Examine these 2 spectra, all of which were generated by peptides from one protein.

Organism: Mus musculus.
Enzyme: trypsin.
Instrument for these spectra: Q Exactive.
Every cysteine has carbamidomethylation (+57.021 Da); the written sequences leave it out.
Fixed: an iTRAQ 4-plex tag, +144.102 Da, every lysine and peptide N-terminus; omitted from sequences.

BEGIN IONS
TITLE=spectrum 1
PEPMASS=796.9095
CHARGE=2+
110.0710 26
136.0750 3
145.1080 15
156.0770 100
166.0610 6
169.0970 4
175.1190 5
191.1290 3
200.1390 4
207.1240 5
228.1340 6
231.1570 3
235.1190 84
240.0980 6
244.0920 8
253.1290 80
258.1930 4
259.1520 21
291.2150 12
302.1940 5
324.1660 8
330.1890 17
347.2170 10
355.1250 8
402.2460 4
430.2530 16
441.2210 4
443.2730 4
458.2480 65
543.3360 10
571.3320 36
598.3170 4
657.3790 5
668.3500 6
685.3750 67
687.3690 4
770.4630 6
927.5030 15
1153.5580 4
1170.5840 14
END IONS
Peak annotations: 156.0770 = y1 +H | 253.1290 = y2 +P | 324.1660 = y3 +A | 259.1520 = b1 +N | 330.1890 = b2 +A | 458.2480 = b3 +Q | 571.3320 = b4 +L | 685.3750 = b5 +N | 927.5030 = b7 +IE | 1170.5840 = b9 +QD | 235.1190 = y2-18 | 441.2210 = b3-17 | 668.3500 = b5-17 | 1153.5580 = b9-17 | 231.1570 = a1 | 302.1940 = a2 | 430.2530 = a3 | 543.3360 = a4 | 657.3790 = a5 | 169.0970 = AP internal | 200.1390 = LN-28 internal | 228.1340 = LN internal | 244.0920 = QD internal | 110.0710 = imm H | 145.1080 = cleaved tag
Interpretation: NAQLNIEQDVAPH - 99%

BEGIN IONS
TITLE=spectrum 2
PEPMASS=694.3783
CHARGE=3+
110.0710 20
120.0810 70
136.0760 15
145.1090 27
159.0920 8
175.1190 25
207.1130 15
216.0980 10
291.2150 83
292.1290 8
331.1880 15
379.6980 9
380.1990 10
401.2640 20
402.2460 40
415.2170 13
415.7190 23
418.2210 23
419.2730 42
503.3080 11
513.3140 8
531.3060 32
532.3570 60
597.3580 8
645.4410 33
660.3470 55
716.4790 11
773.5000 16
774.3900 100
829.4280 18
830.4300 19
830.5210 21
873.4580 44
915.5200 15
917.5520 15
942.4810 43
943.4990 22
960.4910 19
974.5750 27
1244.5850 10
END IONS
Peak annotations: 291.2150 = y1 +K | 419.2730 = y2 +Q | 532.3570 = y3 +L | 645.4410 = y4 +L | 716.4790 = y5 +A | 773.5000 = y6 +G | 830.5210 = y7 +G | 917.5520 = y8 +S | 974.5750 = y9 +G | 331.1880 = b1 +W | 418.2210 = b2 +S | 531.3060 = b3 +I | 660.3470 = b4 +E | 774.3900 = b5 +N | 873.4580 = b6 +V | 960.4910 = b7 +S | 401.2640 = y2-18 | 402.2460 = y2-17 | 942.4810 = b7-18 | 503.3080 = a3 | 292.1290 = SFG internal | 120.0810 = imm F | 159.0920 = imm W | 145.1090 = cleaved tag
Interpretation: WSIENVSFGSGGALLQK - 99%

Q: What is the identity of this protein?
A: Nicotinamide phosphoribosyltransferase (Nampt, Q99KQ4).

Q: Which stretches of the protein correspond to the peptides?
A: WSIENVSFGSGGALLQK (373-389), NAQLNIEQDVAPH (479-491).

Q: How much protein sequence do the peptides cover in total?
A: Of the 491 residues in the protein, the peptides cover 30, or 6%.